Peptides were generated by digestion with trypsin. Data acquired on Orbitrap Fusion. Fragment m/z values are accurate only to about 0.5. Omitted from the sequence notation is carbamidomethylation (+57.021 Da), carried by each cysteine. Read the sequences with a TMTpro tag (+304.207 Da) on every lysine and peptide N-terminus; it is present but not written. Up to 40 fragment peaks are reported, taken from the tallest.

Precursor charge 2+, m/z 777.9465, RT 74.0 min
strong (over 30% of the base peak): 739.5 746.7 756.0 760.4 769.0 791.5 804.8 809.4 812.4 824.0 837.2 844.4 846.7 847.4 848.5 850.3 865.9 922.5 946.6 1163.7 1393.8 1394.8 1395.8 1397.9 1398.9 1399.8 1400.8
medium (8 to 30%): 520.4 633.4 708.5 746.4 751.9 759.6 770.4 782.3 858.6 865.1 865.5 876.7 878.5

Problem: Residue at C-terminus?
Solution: Residue: arginine (R).

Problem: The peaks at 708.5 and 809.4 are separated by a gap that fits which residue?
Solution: The gap is 100.9, which matches threonine (T), residue mass 101.0.

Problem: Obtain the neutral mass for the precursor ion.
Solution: It comes to 1553.878 Da, via (m/z − 1.00728) × 2.

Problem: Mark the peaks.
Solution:
520.4  b2
633.4  b3
708.5  y6
746.4  b4
769.0  prec-H2O++
809.4  y7
847.4  b5
848.5  b5 iso1
922.5  y8
946.6  b6
1163.7  y10

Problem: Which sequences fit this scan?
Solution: SQLLTVTMTTR
Reliability: secure

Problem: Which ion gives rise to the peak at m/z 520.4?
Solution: The ion at m/z 520.4 is b2, corresponding to the first 2 residues (SQ), charge 1+.

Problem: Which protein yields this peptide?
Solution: VWFA domain-containing protein (LOC715292, F6Q2F7), residues 621 to 631.

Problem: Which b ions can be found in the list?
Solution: b2, b3, b4, b5 and b6.

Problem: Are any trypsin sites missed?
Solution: No site was missed.